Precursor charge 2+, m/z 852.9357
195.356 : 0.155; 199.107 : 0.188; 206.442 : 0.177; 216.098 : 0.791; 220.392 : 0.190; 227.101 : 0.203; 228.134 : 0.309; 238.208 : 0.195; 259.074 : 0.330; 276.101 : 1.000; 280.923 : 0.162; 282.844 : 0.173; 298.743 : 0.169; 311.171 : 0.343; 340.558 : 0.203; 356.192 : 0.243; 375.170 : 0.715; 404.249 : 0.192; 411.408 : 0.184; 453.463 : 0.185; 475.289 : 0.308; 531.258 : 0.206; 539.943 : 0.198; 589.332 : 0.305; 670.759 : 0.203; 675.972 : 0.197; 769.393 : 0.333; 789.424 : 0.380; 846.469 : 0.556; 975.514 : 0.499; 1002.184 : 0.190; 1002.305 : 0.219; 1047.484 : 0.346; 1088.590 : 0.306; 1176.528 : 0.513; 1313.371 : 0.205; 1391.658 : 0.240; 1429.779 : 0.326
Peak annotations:
m/z 404.249: y4+
m/z 475.289: y5+ +A
m/z 589.332: y6+ +N
m/z 846.469: y9+ +GSL
m/z 975.514: y10+ +E
m/z 1088.590: y11+ +I
m/z 1429.779: y14+ +VQN
m/z 276.101: b2+ +M[+15.9949]Q
m/z 375.170: b3+ +V
m/z 259.074: b2-NH3+
m/z 311.171: b3-CH4SO+
m/z 216.098: internal ASG
m/z 356.192: internal QVQ
Call: M[+15.9949]QVQNIEGSLNASGLK - 99%
Monoisotopic mass: 1703.8512 Da
Explained intensity: 51%
Cleavages seen: 8 of 15
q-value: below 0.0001
Source protein: 6,7-dimethyl-8-ribityllumazine synthase (ribH, Q8KAW4)
Position in protein: 1-16
Neutral mass: 1703.857 Da

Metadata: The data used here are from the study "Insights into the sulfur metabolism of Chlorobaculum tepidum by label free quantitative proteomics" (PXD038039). The analysed material came from Chlorobaculum tepidum TLS. Sample conditions: material: whole cell lysate; time: 40 hours post incubation. Digested with trypsin. Fragmentation type: HCD.